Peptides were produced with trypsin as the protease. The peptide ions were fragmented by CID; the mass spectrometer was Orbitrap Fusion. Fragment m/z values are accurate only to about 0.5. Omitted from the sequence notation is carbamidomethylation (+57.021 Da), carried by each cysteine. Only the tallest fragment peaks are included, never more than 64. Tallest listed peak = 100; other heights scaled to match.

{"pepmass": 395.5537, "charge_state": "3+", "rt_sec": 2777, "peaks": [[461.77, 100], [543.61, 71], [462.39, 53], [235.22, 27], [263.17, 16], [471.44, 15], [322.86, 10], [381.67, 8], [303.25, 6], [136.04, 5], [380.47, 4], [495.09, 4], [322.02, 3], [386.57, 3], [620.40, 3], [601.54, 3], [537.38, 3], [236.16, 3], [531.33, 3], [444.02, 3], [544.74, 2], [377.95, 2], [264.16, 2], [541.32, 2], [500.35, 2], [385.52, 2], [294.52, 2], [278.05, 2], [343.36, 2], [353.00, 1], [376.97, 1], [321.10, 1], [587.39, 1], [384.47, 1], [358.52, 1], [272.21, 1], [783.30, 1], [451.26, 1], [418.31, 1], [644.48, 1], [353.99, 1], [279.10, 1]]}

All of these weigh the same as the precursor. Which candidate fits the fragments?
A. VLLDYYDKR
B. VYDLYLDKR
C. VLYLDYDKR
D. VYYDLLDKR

Option: D; peptide: VYYDLLDKR.

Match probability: 99%
Assignments:
  136.04 Imm-Y
  235.22 a2
  263.17 b2
  303.25 y2
  322.86 y5(2+)
  380.47 y6(2+)
  461.77 y7(2+)
  531.33 y4
  541.32 b4
  543.61 y8(2+)